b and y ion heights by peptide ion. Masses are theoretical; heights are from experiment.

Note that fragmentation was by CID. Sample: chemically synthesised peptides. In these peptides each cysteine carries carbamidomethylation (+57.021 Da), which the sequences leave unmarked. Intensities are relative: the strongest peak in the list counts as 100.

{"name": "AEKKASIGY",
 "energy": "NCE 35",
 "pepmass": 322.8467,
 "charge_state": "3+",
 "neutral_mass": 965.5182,
 "msms": {"165.0946": [5, "b3++"], "182.0812": [22, "y1"], "201.0870": [11, "b2"], "229.1421": [1, "b4++"], "239.1026": [10, "y2"], "264.6606": [1, "b5++"], "329.1819": [1, "b3"], "352.1867": [1, "y3"], "364.7187": [15, "b7++"], "393.2294": [100, "b8++"], "439.2187": [1, "y4"], "448.2478": [1, "y8++"], "457.2769": [1, "b4"], "510.2558": [1, "y5"], "528.3140": [3, "b5"], "615.3461": [1, "b6"]}}

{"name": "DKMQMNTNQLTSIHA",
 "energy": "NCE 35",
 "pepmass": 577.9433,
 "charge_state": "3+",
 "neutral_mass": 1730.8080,
 "msms": {"188.0885": [1, "b3++"], "214.1186": [1, "y4++"], "227.1139": [9, "y2"], "244.1292": [7, "b2"], "252.1178": [2, "b4++"], "264.6425": [2, "y5++"], "317.6380": [3, "b5++"], "321.1845": [4, "y6++"], "340.1979": [7, "y3"], "375.1697": [12, "b3"], "385.2138": [10, "y7++"], "425.1833": [8, "b7++"], "427.2299": [24, "y4"], "442.2352": [13, "y8++"], "482.2048": [18, "b8++"], "492.7591": [12, "y9++"], "503.2282": [26, "b4"], "528.2776": [100, "y5"], "546.2341": [48, "b9++"], "602.7761": [47, "b10++"], "615.3008": [25, "y11++"], "634.2687": [21, "b5"], "641.3617": [48, "y6"], "653.2999": [25, "b11++"], "679.3301": [18, "y12++"], "696.8159": [17, "b12++"], "744.8503": [36, "y13++"], "748.3116": [12, "b6"], "753.3580": [22, "b13++"], "769.4203": [19, "y7"], "821.8875": [21, "b14++"], "849.3593": [5, "b7"], "883.4632": [5, "y8"], "963.4023": [5, "b8"], "984.5109": [5, "y9"], "1091.4608": [3, "b9"], "1098.5538": [1, "y10"], "1204.5449": [1, "b10"], "1229.5942": [1, "y11"], "1305.5925": [1, "b11"]}}

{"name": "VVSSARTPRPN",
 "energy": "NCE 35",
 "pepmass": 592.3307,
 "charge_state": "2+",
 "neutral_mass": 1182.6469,
 "msms": {"199.1441": [6, "b2"], "230.1135": [5, "y2"], "286.1761": [2, "b3"], "351.2007": [1, "b7++"], "386.2146": [1, "y3"], "406.2303": [3, "y7++"], "444.2453": [2, "b5"], "477.7776": [49, "b9++"], "483.2674": [14, "y4"], "493.2623": [3, "y9++"], "526.3040": [13, "b10++"], "542.7965": [2, "y10++"], "584.3151": [100, "y5"], "600.3464": [4, "b6"], "701.3940": [5, "b7"], "740.4162": [1, "y6"], "811.4533": [1, "y7"], "898.4854": [1, "y8"], "954.5479": [1, "b9"], "985.5174": [1, "y9"], "1051.6007": [1, "b10"], "1084.5858": [1, "y10"]}}

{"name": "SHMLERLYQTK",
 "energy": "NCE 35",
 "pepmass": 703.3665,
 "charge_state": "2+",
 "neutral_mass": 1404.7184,
 "msms": {"225.0982": [46, "b2"], "248.1605": [23, "y2"], "356.1387": [49, "b3"], "376.2191": [19, "y3"], "434.2289": [5, "b7++"], "469.2228": [18, "b4"], "469.2587": [18, "y7++"], "515.7606": [8, "b8++"], "539.2824": [37, "y4"], "579.7899": [94, "b9++"], "591.3210": [32, "y9++"], "598.2654": [37, "b5"], "630.3137": [88, "b10++"], "652.3665": [14, "y5"], "659.8505": [50, "y10++"], "754.3665": [26, "b6"], "808.4676": [50, "y6"], "867.4506": [47, "b7"], "937.5101": [42, "y7"], "1030.5139": [95, "b8"], "1050.5942": [68, "y8"], "1158.5724": [96, "b9"], "1181.6348": [100, "y9"], "1259.6201": [29, "b10"]}}

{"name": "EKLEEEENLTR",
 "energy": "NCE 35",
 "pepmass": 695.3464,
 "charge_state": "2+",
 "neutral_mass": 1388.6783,
 "msms": {"258.1448": [8, "b2"], "276.1666": [12, "y2"], "315.1607": [1, "b5++"], "371.2289": [23, "b3"], "379.6820": [1, "b6++"], "381.1931": [1, "y6++"], "389.2507": [7, "y3"], "445.7143": [1, "y7++"], "500.2715": [11, "b4"], "501.2247": [4, "b8++"], "503.2936": [25, "y4"], "510.2356": [1, "y8++"], "557.7668": [1, "b9++"], "566.7776": [4, "y9++"], "608.2906": [1, "b10++"], "629.3141": [9, "b5"], "630.8251": [27, "y10++"], "632.3362": [35, "y5"], "758.3567": [4, "b6"], "761.3788": [53, "y6"], "887.3993": [6, "b7"], "890.4214": [77, "y7"], "1001.4422": [12, "b8"], "1019.4640": [73, "y8"], "1114.5262": [7, "b9"], "1132.5481": [100, "y9"], "1215.5740": [5, "b10"], "1260.6431": [1, "y10"]}}

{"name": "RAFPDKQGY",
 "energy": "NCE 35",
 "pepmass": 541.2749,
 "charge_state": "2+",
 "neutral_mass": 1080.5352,
 "msms": {"182.0812": [12, "y1"], "228.1455": [3, "b2"], "239.1026": [5, "y2"], "248.1317": [1, "y4++"], "294.1505": [1, "b5++"], "354.1716": [1, "y6++"], "358.1979": [3, "b6++"], "367.1612": [14, "y3"], "375.2139": [45, "b3"], "422.2272": [31, "b7++"], "450.7379": [31, "b8++"], "463.2243": [2, "y8++"], "472.2667": [25, "b4"], "495.2562": [19, "y4"], "587.2936": [51, "b5"], "610.2831": [1, "y5"], "707.3359": [16, "y6"], "715.3886": [100, "b6"], "843.4471": [8, "b7"], "854.4043": [3, "y7"], "900.4686": [2, "b8"], "925.4414": [2, "y8"]}}

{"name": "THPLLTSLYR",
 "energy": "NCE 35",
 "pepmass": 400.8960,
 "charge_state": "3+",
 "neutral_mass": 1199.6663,
 "msms": {"120.0606": [1, "b2++"], "175.1190": [12, "y1"], "225.1290": [1, "b4++"], "226.1368": [8, "y3++"], "239.1139": [47, "b2"], "269.6528": [47, "y4++"], "281.6710": [13, "b5++"], "320.1767": [69, "y5++"], "332.1949": [100, "b6++"], "336.1666": [1, "b3"], "338.1823": [84, "y2"], "375.7109": [14, "b7++"], "376.7187": [6, "y6++"], "432.2529": [56, "b8++"], "433.2607": [4, "y7++"], "449.2507": [13, "b4"], "451.2664": [47, "y3"], "481.7871": [4, "y8++"], "513.7845": [6, "b9++"], "538.2984": [64, "y4"], "550.3166": [1, "y9++"], "562.3348": [45, "b5"], "639.3461": [17, "y5"], "663.3824": [21, "b6"], "750.4145": [7, "b7"], "752.4301": [1, "y6"], "863.4985": [1, "b8"]}}

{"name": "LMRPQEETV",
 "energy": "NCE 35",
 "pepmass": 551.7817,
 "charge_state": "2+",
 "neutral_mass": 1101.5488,
 "msms": {"219.1339": [5, "y2"], "245.1318": [1, "b2"], "348.1765": [2, "y3"], "378.1971": [3, "b6++"], "401.2329": [7, "b3"], "429.7194": [2, "y7++"], "477.2191": [6, "y4"], "493.2422": [100, "b8++"], "495.2397": [12, "y8++"], "498.2857": [16, "b4"], "626.3443": [3, "b5"], "702.3304": [5, "y6"], "755.3868": [4, "b6"], "858.4316": [3, "y7"], "884.4294": [15, "b7"], "985.4772": [2, "b8"], "989.4720": [1, "y8"]}}

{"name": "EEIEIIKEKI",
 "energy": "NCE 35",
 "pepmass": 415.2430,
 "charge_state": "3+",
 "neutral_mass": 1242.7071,
 "msms": {"132.1019": [1, "y1"], "195.1234": [1, "y3++"], "259.0925": [5, "b2"], "259.1708": [5, "y4++"], "260.1969": [1, "y2"], "315.7129": [5, "y5++"], "372.1765": [39, "b3"], "372.2549": [39, "y6++"], "389.2395": [1, "y3"], "436.7762": [100, "y7++"], "493.3182": [52, "y8++"], "501.2191": [8, "b4"], "517.3344": [1, "y4"], "556.8135": [5, "b9++"], "557.8395": [1, "y9++"], "614.3032": [38, "b5"], "630.4185": [1, "y5"], "727.3873": [1, "b6"], "743.5026": [1, "y6"], "872.5452": [1, "y7"]}}

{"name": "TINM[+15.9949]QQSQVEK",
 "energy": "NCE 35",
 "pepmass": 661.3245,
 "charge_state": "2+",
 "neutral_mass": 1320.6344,
 "msms": {"215.1390": [2, "b2"], "276.1554": [4, "y2"], "295.6609": [1, "y5++"], "329.1819": [2, "b3"], "375.2238": [7, "y3"], "476.2173": [4, "b4"], "497.2371": [1, "y8++"], "503.2824": [4, "y4"], "554.2586": [100, "y9++"], "590.3144": [15, "y5"], "604.2759": [2, "b5"], "610.8006": [2, "y10++"], "718.3730": [8, "y6"], "732.3345": [5, "b6"], "819.3665": [1, "b7"], "846.4316": [9, "y7"], "947.4251": [3, "b8"], "993.4670": [6, "y8"], "1046.4935": [5, "b9"], "1107.5099": [17, "y9"], "1175.5361": [4, "b10"]}}

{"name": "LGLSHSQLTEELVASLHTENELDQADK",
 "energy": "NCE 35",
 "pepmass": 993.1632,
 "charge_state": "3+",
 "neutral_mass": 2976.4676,
 "msms": {"333.1768": [5, "y3"], "345.1768": [1, "y6++"], "362.1928": [1, "b7++"], "371.2289": [3, "b4"], "461.2354": [33, "y4"], "469.2587": [3, "b9++"], "508.2878": [16, "b5"], "531.2409": [1, "y9++"], "533.7800": [2, "b10++"], "576.2624": [17, "y5"], "581.7648": [5, "y10++"], "595.3198": [18, "b6"], "598.3013": [37, "b11++"], "650.2942": [40, "y11++"], "654.8433": [28, "b12++"], "689.3464": [22, "y6"], "704.3776": [11, "b13++"], "723.3784": [16, "b7"], "750.3522": [20, "y13++"], "783.4121": [16, "b15++"], "785.8708": [12, "y14++"], "818.3890": [17, "y7"], "835.4050": [17, "y15++"], "836.4625": [23, "b8"], "891.9471": [12, "y16++"], "908.4836": [47, "b17++"], "932.4319": [29, "y8"], "937.5101": [28, "b9"], "956.4683": [15, "y17++"], "959.0074": [38, "b18++"], "1020.9896": [9, "y18++"], "1023.5287": [10, "b19++"], "1061.4746": [36, "y9"], "1066.5527": [18, "b10"], "1071.5134": [32, "y19++"], "1080.5502": [18, "b20++"], "1128.0555": [49, "y20++"], "1162.5222": [64, "y10"], "1192.0848": [14, "y21++"], "1195.5953": [34, "b11"], "1235.6008": [99, "y22++"], "1259.1270": [100, "b23++"], "1299.5812": [79, "y11"], "1304.1302": [16, "y23++"], "1308.6794": [24, "b12"], "1347.6462": [4, "y24++"], "1358.6748": [24, "b25++"], "1407.7478": [55, "b13"], "1412.6652": [16, "y12"], "1416.1884": [15, "b26++"], "1432.6991": [1, "y26++"], "1478.7849": [14, "b14"], "1499.6973": [20, "y13"], "1565.8170": [6, "b15"], "1570.7344": [18, "y14"], "1669.8027": [5, "y15"], "1678.9010": [4, "b16"], "1782.8868": [3, "y16"], "1917.0076": [1, "b18"]}}

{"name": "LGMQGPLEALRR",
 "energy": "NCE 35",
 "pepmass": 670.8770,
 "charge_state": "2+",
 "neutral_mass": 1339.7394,
 "msms": {"302.1533": [6, "b3"], "331.2201": [6, "y2"], "379.2376": [9, "y6++"], "427.7640": [30, "y7++"], "430.2119": [11, "b4"], "444.3041": [6, "y3"], "456.2747": [50, "y8++"], "487.2333": [11, "b5"], "515.3412": [63, "y4"], "520.3040": [17, "y9++"], "583.8212": [10, "b11++"], "584.2861": [24, "b6"], "585.8242": [100, "y10++"], "614.3350": [66, "y11++"], "644.3839": [23, "y5"], "697.3702": [11, "b7"], "757.4679": [10, "y6"], "826.4128": [19, "b8"], "854.5207": [20, "y7"], "897.4499": [7, "b9"], "911.5421": [22, "y8"], "1010.5339": [4, "b10"], "1039.6007": [4, "y9"], "1166.6350": [84, "b11"], "1170.6412": [2, "y10"], "1227.6626": [1, "y11"]}}

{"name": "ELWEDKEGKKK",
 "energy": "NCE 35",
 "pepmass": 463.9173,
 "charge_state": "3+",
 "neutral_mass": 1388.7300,
 "msms": {"147.1128": [8, "y1"], "202.1550": [1, "y3++"], "230.6657": [32, "y4++"], "243.1339": [9, "b2"], "275.2078": [4, "y2"], "295.1870": [1, "y5++"], "359.2345": [64, "y6++"], "401.1925": [3, "b6++"], "403.3027": [3, "y3"], "416.7480": [27, "y7++"], "429.2133": [6, "b3"], "460.3242": [1, "y4"], "481.2693": [25, "y8++"], "494.2245": [1, "b8++"], "558.2559": [5, "b4"], "558.2720": [5, "b9++"], "574.3090": [85, "y9++"], "589.3668": [4, "y5"], "622.3195": [100, "b10++"], "630.8510": [13, "y10++"], "673.2828": [4, "b5"], "717.4617": [1, "y6"], "801.3777": [1, "b6"], "832.4887": [1, "y7"], "930.4203": [2, "b7"], "961.5313": [1, "y8"], "987.4418": [1, "b8"], "1115.5367": [1, "b9"]}}

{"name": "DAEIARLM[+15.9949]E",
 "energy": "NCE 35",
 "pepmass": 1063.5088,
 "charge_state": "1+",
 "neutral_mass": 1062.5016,
 "msms": {"316.1139": [1, "b3"], "408.1799": [1, "y3"], "429.1980": [2, "b4"], "500.2351": [3, "b5"], "564.2810": [1, "y4"], "635.3181": [1, "y5"], "656.3362": [10, "b6"], "748.4022": [21, "y6"], "769.4203": [5, "b7"], "877.4448": [3, "y7"], "916.4557": [20, "b8"], "948.4819": [100, "y8"]}}